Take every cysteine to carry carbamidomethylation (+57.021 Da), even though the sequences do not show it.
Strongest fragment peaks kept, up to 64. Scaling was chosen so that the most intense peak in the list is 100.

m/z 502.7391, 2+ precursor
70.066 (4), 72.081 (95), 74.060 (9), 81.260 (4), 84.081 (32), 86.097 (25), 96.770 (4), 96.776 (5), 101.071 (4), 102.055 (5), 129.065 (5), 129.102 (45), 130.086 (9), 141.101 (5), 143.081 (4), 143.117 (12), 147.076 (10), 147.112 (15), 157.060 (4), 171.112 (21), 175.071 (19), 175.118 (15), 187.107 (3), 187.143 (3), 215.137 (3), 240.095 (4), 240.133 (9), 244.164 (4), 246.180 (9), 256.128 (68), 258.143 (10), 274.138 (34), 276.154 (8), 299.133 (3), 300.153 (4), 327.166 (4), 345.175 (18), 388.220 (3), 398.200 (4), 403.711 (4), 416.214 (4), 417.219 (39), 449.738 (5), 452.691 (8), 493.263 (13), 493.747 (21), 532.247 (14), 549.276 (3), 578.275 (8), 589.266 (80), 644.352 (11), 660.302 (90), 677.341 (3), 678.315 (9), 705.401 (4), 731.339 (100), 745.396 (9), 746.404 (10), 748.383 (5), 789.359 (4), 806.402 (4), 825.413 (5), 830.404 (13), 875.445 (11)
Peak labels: V immonium (72.081) | AG-CO internal (101.071) | AG internal (129.065) | AA internal (143.081) | VA-CO internal (143.117) | a2+ (147.076) | b2-H2O+ (157.060) | VA internal (171.112) | b2+ (175.071) | y1+ (175.118) | SV internal (187.107) | SVA-H2O internal (240.133) | b3-H2O+ (256.128) | SVA internal (258.143) | b3+ (274.138) | b4-H2O+ (327.166) | b4+ (345.175) | a5+ (388.220) | b5-H2O+ (398.200) | b5+ (416.214) | y4+ (417.219) | y5+ (532.247) | y6+ (589.266) | y7+ (660.302) | y8+ (731.339) | y9+ (830.404)
Putative IDs:
1. SSVAAGDGANR | very high, 99%
Elemental formula: C38H65N15O17 | Monoisotopic mass: 1003.4683 Da | Bonds covered: 7 of 10 | Neutral mass: 1003.464 Da | Residues whose order the peaks leave open: G8-N10

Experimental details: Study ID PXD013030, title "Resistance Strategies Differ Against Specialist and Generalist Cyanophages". Protease: trypsin. The instrument in this experiment was Q Exactive; ions were fragmented by HCD.